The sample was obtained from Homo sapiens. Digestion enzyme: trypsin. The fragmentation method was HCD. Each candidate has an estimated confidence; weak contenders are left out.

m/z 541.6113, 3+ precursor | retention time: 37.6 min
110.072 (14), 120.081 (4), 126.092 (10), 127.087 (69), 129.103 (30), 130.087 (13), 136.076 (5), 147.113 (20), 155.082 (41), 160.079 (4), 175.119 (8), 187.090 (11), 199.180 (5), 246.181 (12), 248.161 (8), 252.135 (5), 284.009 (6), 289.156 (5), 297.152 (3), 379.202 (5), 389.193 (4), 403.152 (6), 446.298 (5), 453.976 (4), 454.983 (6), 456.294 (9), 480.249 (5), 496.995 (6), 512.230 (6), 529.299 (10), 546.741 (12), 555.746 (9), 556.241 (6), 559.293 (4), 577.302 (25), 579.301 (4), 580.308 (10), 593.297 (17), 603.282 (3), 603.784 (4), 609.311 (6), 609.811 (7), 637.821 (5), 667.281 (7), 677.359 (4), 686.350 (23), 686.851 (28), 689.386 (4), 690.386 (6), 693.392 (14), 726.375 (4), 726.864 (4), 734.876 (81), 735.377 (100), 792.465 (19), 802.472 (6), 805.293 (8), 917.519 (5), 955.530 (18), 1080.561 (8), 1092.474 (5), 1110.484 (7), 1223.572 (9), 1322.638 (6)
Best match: GPPPGHYDINESLVK, probability 99%
Modifications: none; Elemental formula: C73H111N19O23; Backbone bonds with an ion: 10 of 14; From protein: O(6)-methylguanine-induced apoptosis 2 (STPG1, Q5TH74); Residues: 187-201; Neutral mass: 1621.812 Da; Order not shown by the fragments: G1-P2, Y7-D8, N10-E11, S12-L13
Peak identities: 147.113 y1 +K, 246.181 y2 +V, 446.298 y4 +SL, 689.386 y6 +NE, 802.472 y7 +I, 1080.561 y9 +YD, 609.311 y10 2+ +H, 637.821 y11 2+ +G, 686.350 y12 2+ +P, 734.876 y13 2+ +P, 155.082 b2 +GP, 252.135 b3 +P, 129.103 y1-H2O, 130.087 y1-NH3, 127.087 a2, 389.193 int. PPGH, 667.281 int. PPGHYD, 110.072 imm H, 136.076 imm Y, 609.811 y10 2+ isotope, 686.851 y12 2+ isotope, 735.377 y13 2+ isotope